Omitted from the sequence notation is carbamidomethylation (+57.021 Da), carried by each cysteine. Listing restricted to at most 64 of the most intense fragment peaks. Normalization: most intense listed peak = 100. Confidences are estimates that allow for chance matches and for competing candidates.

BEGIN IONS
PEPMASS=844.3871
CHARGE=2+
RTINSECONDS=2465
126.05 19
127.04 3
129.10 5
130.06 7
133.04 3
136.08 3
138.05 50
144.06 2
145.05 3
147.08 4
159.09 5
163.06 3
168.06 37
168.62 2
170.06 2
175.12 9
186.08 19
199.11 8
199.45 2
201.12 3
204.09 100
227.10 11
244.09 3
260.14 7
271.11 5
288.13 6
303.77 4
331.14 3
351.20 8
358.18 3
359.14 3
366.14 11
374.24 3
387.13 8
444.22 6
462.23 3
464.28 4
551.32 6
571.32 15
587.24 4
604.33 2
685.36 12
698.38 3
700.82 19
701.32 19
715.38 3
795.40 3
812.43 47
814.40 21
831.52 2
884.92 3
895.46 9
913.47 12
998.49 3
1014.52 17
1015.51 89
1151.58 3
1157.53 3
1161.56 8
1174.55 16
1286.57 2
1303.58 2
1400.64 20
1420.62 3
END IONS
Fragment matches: 814.40 (y7); 1400.64 (y12); 701.32 (y12^2+ iso1); 700.82 (y12^2+); 1014.52 (y9); 1174.55 (y10); 571.32 (y5); 685.36 (y6); 913.47 (y8); 175.12 (y1); 895.46 (y8-18); 387.13 (internal PEC); 260.14 (a2); 288.13 (b2); 159.09 (imm(W)); 587.24 (internal PECTV); 133.04 (imm(C(cam))); 1157.53 (y10-17); 1303.58 (y11); 1286.57 (y11-17)
Potential peptides:
  WTPECTVENPEAVR | 0.99
PTMs: only the fixed ones
Elemental formula: C72H110N20O25S
Calculated mass: 1686.7672 Da
Matched intensity: 29%
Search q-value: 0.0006
Protein match: Betaine--homocysteine S-methyltransferase 1-like (LOC116295943, A0A6P8HTN5)
Protein positions: 49-62

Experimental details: The sample comes from Actinia fragacea. Conditions of this sample: extract: SDT buffer protein extract, trypsin digest. Enzymatic digestion was performed using trypsin. Run on Q Exactive HF.